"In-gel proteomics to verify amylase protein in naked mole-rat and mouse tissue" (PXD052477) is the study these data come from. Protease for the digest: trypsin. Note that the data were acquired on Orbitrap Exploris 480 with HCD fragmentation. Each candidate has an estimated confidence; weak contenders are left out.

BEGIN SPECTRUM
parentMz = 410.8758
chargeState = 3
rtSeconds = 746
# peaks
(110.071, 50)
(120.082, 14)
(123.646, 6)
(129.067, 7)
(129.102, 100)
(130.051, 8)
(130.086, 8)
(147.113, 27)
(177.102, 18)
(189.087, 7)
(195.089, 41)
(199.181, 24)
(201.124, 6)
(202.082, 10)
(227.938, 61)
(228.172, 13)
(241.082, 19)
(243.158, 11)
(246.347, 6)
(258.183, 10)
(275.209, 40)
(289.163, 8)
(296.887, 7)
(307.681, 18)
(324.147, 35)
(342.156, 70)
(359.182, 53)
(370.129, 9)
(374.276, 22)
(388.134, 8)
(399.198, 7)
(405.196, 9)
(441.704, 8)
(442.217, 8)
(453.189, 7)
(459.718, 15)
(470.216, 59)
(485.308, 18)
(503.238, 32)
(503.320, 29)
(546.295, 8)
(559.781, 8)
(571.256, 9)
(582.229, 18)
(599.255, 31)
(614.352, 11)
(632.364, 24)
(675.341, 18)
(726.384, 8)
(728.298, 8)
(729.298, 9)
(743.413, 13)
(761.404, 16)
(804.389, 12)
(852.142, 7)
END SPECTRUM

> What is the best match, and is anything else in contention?
HGFQEEEVKK (99%)

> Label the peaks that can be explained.
immonium H 110.07; immonium F 120.08; y1-H2O 129.10; y1-NH3 130.09; y1 147.11; b2 195.09; int. VK 228.17; y4-H2O++ 243.16; y2-NH3 258.18; y2 275.21; y5-H2O++ 307.68; b3-H2O 324.15; b3 342.16; y3 374.28; int. EEE 388.13; p-NH3+++ 405.20; a4 442.22; b4-NH3 453.19; b4 470.22; y4-H2O 485.31; y4 503.32; b5-NH3 582.23; b5 599.26; y5-H2O 614.35; y5 632.36; b6 728.30; y6 761.40

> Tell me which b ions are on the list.
b2, b3, b4, b5 and b6.